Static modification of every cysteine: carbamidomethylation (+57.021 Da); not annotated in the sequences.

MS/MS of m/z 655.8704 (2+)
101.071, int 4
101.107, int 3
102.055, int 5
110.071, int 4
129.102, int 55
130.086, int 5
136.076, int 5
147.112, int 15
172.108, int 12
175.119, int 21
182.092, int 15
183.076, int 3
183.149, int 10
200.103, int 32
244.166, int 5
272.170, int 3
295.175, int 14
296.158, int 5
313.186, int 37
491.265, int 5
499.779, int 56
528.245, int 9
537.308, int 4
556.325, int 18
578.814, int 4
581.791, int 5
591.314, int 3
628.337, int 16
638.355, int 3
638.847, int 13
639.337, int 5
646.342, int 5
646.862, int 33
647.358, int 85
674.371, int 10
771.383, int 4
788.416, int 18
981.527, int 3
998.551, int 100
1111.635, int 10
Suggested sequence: QALPINHAYKR - confident
Molecular formula: C59H95N19O15 | Precursor mass error: +0.6 ppm | Intensity explained: 76% | From protein: DZF domain-containing protein (100123746, A0A7M7G9T6) | Location: 264-274 | Organism: Nasonia vitripennis
Assignments:
* 101.071 = a1
* 101.107 = immonium K
* 110.071 = immonium H
* 136.076 = immonium Y
* 172.108 = a2
* 175.119 = y1
* 182.092 = b2-H2O
* 183.076 = b2-NH3
* 200.103 = b2
* 295.175 = b3-H2O
* 296.158 = b3-NH3
* 313.186 = b3
* 491.265 = y8-NH3^2
* 499.779 = y8^2
* 537.308 = y4
* 556.325 = y9^2
* 646.862 = precursor-H2O^2
* 647.358 = precursor-NH3^2
* 674.371 = y5
* 771.383 = y6-NH3
* 788.416 = y6
* 981.527 = y8-NH3
* 998.551 = y8
* 1111.635 = y9

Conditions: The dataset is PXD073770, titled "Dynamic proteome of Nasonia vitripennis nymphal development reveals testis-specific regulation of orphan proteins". The analysed material came from Nasonia vitripennis. Cleaved with trypsin. Measured on Q Exactive HF.